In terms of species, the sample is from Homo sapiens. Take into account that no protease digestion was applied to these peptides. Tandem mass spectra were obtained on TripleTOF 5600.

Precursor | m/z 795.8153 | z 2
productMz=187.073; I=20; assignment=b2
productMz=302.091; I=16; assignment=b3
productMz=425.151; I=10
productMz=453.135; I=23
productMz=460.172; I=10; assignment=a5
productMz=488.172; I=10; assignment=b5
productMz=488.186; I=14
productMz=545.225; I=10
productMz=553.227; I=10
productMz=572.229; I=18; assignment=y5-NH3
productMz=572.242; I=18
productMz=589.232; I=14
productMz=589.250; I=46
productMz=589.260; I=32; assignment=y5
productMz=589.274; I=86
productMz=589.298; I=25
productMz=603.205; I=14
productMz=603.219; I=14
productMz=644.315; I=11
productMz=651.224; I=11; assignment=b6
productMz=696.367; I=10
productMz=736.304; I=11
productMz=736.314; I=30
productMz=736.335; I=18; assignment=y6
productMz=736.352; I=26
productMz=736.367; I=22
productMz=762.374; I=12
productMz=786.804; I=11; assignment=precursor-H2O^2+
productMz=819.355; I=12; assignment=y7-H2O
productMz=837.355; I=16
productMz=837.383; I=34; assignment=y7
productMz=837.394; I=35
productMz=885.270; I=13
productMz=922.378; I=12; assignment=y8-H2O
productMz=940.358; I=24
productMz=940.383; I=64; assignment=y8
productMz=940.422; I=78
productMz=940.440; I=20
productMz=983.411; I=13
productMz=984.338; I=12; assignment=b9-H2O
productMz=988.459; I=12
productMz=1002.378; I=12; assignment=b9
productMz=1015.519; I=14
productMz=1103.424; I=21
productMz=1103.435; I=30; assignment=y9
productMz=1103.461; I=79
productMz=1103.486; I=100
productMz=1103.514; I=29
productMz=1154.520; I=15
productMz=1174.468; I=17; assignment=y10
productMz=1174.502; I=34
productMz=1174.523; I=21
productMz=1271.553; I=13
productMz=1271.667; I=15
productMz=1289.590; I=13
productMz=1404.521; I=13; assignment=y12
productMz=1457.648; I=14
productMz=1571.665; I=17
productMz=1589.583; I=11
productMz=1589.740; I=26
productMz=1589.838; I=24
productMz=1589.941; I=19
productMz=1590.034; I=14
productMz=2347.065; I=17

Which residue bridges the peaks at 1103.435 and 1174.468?
A difference of 71.033 is observed; it matches alanine (A), residue mass 71.037.

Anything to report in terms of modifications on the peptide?
No, nothing to report.

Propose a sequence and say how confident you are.
GEDDAYCTFPSRDD
Match probability: 0.99

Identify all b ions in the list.
b2, b3, b5, b6 and b9.

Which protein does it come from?
Interleukin-2 receptor subunit beta (IL2RB, P14784), residues 413 to 426.

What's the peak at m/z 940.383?
It is y8 at m/z 940.383: the last 8 residues (CTFPSRDD), charge 1+.